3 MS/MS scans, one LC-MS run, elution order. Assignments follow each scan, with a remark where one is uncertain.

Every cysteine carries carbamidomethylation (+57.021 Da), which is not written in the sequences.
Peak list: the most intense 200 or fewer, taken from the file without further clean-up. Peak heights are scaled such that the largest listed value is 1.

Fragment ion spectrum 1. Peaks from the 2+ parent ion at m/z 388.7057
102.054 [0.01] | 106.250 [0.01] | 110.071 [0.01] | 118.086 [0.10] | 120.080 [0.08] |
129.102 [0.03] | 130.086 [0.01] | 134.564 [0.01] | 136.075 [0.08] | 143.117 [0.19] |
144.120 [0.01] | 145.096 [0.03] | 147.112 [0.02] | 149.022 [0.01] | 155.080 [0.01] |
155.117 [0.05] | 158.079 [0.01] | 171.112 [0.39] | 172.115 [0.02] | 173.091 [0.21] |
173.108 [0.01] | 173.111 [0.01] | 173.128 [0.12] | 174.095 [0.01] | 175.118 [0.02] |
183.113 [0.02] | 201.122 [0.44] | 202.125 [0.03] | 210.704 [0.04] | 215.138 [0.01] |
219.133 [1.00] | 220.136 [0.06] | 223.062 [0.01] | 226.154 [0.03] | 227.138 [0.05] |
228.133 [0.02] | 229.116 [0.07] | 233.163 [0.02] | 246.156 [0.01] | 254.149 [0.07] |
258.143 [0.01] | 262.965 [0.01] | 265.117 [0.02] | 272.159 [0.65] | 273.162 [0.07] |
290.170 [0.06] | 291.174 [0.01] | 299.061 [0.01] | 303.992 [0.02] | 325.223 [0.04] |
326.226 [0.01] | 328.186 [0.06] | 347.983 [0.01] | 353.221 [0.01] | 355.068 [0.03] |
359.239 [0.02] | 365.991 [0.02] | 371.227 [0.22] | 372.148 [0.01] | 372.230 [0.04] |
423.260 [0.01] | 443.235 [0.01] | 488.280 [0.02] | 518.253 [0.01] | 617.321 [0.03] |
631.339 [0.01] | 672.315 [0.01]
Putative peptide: unknown

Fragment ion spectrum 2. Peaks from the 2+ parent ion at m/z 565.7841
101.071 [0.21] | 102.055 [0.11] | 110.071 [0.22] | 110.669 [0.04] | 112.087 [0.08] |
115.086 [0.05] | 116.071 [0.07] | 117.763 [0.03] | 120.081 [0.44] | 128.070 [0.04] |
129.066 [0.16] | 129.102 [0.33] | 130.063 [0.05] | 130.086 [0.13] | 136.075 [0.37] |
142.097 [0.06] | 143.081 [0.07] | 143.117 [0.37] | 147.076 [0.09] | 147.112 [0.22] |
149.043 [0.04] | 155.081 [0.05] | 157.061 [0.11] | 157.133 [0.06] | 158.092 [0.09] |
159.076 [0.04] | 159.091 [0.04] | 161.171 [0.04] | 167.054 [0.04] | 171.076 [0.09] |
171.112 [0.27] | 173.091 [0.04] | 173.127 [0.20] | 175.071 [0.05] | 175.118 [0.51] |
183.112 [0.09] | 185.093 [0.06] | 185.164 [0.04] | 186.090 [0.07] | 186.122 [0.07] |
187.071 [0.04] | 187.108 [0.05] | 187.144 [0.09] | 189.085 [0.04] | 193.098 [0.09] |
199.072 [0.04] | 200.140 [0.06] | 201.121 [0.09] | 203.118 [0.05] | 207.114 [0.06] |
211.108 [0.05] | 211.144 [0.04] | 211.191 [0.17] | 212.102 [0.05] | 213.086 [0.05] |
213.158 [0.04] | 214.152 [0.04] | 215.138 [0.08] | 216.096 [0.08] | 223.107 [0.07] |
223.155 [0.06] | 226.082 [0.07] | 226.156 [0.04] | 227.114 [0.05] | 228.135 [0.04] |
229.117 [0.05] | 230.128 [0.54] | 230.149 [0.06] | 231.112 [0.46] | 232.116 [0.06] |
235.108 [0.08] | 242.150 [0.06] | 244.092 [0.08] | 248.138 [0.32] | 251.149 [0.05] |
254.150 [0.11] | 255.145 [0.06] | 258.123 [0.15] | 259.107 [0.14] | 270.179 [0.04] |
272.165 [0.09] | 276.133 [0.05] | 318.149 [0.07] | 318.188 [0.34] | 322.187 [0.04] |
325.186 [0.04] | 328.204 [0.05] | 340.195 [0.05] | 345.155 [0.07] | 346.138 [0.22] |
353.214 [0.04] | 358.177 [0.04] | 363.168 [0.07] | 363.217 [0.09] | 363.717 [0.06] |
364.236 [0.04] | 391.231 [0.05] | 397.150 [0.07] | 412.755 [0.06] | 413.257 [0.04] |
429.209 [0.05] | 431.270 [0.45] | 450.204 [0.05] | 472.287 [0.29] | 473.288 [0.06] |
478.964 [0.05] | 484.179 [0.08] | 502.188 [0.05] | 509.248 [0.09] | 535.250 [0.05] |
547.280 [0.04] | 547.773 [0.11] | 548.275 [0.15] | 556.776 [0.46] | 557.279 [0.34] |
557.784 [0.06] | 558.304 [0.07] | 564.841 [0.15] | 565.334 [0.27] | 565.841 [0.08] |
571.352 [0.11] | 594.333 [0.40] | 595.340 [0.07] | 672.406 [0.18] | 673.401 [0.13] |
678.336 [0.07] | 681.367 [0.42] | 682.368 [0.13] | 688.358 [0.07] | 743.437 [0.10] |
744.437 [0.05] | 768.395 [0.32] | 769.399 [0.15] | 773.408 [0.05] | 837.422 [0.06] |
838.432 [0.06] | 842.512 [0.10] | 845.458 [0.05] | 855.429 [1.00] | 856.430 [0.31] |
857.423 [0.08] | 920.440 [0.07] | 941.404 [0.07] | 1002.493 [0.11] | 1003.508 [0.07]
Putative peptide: no reliable match

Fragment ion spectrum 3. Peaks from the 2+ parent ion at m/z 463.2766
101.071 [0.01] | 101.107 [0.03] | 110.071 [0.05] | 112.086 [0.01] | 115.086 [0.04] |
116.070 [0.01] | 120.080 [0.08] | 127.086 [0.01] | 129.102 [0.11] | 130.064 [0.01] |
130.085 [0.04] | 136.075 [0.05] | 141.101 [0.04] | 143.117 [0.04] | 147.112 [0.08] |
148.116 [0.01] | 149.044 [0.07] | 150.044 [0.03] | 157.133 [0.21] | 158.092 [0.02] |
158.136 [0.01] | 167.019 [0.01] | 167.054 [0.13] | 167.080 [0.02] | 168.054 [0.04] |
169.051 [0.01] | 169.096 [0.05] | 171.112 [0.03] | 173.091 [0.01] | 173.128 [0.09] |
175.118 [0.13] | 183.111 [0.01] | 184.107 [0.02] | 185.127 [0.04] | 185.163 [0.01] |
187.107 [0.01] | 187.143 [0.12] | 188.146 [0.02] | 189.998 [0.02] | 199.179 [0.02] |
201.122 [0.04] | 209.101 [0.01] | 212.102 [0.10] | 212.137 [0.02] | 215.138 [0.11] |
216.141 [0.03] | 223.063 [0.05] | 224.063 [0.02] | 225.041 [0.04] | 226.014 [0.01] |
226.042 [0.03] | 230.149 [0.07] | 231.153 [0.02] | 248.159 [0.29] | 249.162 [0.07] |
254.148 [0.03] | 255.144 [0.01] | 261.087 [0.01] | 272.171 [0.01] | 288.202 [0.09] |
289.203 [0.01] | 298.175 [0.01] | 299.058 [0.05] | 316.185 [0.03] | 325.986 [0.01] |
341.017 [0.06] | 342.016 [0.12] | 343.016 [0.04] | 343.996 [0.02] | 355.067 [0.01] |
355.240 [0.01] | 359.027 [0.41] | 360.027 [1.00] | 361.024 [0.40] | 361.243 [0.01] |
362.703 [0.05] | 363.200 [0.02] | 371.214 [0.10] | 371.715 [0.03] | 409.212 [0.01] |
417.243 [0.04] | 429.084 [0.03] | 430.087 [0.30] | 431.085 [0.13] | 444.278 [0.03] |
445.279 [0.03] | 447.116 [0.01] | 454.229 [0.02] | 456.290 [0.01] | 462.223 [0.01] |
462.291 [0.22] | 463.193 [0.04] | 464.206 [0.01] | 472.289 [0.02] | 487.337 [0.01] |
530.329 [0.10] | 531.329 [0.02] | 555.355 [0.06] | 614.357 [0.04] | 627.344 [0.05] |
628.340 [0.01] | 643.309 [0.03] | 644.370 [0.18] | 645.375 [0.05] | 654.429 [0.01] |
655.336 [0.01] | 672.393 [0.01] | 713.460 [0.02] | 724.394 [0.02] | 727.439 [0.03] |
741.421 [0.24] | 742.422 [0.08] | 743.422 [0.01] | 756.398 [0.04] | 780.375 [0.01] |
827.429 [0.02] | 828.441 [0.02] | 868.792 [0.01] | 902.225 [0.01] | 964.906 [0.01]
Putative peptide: AIPNLELR [highly likely]
Peak annotations: 112.086: R-NH3 immonium, 157.133: a2, 158.092: y1-NH3, 158.136: a2 isotope, 175.118: y1, 185.127: b2, 288.202: y2, 289.203: y2 isotope, 362.703: y6-NH3 2+, 371.214: y6 2+, 371.715: y6 2+ isotope, 417.243: y3, 530.329: y4, 531.329: y4 isotope, 627.344: y5-NH3, 644.370: y5, 645.375: y5 isotope, 724.394: y6-NH3, 741.421: y6, 742.422: y6 isotope, 743.422: y6 2nd isotope

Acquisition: Proteins were digested with trypsin. The instrument in this experiment was Q Exactive HF-X.